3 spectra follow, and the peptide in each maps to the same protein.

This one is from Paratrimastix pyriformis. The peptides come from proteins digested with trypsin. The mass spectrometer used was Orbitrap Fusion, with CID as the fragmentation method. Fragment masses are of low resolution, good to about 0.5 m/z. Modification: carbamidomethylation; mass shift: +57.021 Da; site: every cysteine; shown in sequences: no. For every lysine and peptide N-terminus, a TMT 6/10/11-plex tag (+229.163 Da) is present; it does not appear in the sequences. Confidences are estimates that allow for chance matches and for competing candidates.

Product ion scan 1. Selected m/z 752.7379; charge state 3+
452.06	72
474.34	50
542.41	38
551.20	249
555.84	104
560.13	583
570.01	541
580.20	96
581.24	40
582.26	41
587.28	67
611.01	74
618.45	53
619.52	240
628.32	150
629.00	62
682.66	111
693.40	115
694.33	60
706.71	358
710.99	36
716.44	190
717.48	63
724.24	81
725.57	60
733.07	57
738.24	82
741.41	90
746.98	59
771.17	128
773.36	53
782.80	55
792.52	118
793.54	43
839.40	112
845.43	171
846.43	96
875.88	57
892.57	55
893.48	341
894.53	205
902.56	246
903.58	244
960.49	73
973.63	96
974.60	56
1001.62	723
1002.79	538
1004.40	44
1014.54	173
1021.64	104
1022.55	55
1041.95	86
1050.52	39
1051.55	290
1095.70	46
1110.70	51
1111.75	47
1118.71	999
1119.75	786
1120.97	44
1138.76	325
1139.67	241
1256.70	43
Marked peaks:
580.20 y4
693.40 y5 +I
792.52 y6 +V
893.48 y7 +T
1021.64 y8 +Q
1118.71 y9 +P
560.13 y9^2+
628.32 y10^2+ +H
706.71 y12^2+ +GV
771.17 y13^2+ +E
474.34 b2 +PF
716.44 b4 +IE
845.43 b5 +E
902.56 b6 +G
1001.62 b7 +V
1138.76 b8 +H
570.01 b8^2+
618.45 b9^2+ +P
682.66 b10^2+ +Q
733.07 b11^2+ +T
839.40 b13^2+ +VI
1041.95 b16^2+ +QNY
619.52 y10-H2O^2+
973.63 a7
581.24 y4 isotope
694.33 y5 isotope
717.48 b4 isotope
793.54 y6 isotope
846.43 b5 isotope
894.53 y7 isotope
1002.79 b7 isotope
1022.55 y8 isotope
1119.75 y9 isotope
1139.67 b8 isotope
Hits:
* PFIEEGVHPQTVIQNYR (firm)

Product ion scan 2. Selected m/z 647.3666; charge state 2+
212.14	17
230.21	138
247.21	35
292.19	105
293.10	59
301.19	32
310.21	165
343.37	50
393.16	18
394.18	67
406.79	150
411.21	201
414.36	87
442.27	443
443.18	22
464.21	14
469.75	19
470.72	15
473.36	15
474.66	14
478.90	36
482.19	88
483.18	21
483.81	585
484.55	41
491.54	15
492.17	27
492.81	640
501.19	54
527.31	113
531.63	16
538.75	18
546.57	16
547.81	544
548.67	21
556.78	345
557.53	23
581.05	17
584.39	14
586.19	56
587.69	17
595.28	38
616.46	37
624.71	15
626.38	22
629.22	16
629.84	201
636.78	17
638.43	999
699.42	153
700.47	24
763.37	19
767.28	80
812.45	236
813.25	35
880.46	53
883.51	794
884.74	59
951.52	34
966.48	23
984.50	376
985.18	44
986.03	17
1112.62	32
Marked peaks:
310.21 y2 +QY
411.21 y3 +T
482.19 y4 +A
595.28 y5 +L
767.28 y7 +GD
880.46 y8 +I
951.52 y9 +A
343.37 b1 +L
414.36 b2 +A
527.31 b3 +I
584.39 b4 +G
699.42 b5 +D
812.45 b6 +L
883.51 b7 +A
984.50 b8 +T
1112.62 b9 +Q
292.19 y2-H2O
394.18 y3-NH3
966.48 b8-H2O
638.43 parent-H2O^2+
483.18 y4 isotope
700.47 b5 isotope
813.25 b6 isotope
Hits:
* LAIGDLATQY (firm)

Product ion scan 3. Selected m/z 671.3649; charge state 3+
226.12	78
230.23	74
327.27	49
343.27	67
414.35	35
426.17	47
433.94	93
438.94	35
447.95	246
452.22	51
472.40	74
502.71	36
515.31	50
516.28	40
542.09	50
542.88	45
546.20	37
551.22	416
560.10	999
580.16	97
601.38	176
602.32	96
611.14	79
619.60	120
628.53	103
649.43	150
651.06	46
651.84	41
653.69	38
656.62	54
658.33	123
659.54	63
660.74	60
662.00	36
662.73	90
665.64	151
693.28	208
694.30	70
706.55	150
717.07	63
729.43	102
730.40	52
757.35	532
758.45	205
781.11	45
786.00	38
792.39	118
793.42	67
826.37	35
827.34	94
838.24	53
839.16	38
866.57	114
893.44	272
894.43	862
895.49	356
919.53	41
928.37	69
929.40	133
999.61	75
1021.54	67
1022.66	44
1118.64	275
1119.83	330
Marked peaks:
452.22 y3 +NYR
580.16 y4 +Q
693.28 y5 +I
792.39 y6 +V
893.44 y7 +T
1021.54 y8 +Q
1118.64 y9 +P
628.53 y10^2+ +H
706.55 y12^2+ +GV
343.27 b1 +I
472.40 b2 +E
601.38 b3 +E
658.33 b4 +G
757.35 b5 +V
894.43 b6 +H
447.95 b6^2+
717.07 b11^2+
781.11 b12^2+ +Q
919.53 b14^2+ +NY
729.43 a5
560.10 y9^2+ or b8^2+
665.64 parent-H2O^3+
694.30 y5 isotope
758.45 b5 isotope
793.42 y6 isotope
895.49 b6 isotope
1022.66 y8 isotope
Hits:
* IEEGVHPQTVIQNYR (firm)

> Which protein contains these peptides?
T-complex protein 1 subunit eta (PAPYR_10108, A0ABQ8U6R9).

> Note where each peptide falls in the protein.
PFIEEGVHPQTVIQNYR (88-104), IEEGVHPQTVIQNYR (90-104), LAIGDLATQY (271-280).

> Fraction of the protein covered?
Residues covered: 27; residues in the protein: 537; coverage: 5%.